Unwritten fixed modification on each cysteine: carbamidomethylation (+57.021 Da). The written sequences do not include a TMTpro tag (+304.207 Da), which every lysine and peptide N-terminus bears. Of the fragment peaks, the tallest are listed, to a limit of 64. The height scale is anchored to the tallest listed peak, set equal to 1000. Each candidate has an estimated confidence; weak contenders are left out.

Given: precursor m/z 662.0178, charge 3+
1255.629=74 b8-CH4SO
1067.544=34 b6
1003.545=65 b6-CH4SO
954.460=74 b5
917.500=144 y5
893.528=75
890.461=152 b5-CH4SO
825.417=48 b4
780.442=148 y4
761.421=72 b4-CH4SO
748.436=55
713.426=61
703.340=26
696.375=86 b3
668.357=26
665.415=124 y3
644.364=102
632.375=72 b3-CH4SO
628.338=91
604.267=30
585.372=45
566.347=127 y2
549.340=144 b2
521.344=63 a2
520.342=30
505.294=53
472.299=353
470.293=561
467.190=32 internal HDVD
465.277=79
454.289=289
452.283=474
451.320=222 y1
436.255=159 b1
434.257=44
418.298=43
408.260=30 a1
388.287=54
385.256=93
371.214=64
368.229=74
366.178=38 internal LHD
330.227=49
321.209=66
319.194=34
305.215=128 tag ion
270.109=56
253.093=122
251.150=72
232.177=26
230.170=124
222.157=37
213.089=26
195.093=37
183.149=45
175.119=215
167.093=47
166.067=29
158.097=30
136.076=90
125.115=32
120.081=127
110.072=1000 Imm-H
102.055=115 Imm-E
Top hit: MIM(+15.99)EELHDVDK - almost certain, 99%
Elemental formula: C73[13C]14H144N16[15N]4O27S2 | Calculated monoisotopic mass: 1983.0302 Da | Precursor error: +0.7 ppm | Matched intensity: 44% | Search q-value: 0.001 | Source protein: Vacuolar protein sorting-associated protein 41 homolog (VPS41, P49754) | Position in protein: 672-682 | Species: Homo sapiens | Neutral mass: 1983.032 Da | Stretches of unproven order: none

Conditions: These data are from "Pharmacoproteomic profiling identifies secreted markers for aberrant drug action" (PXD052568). In terms of species, the sample is from Homo sapiens. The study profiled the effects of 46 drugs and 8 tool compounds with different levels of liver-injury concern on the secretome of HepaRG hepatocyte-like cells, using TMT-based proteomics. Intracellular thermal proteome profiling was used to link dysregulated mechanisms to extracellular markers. Conditions of this sample: strain: HepaRG. Proteins were digested with trypsin.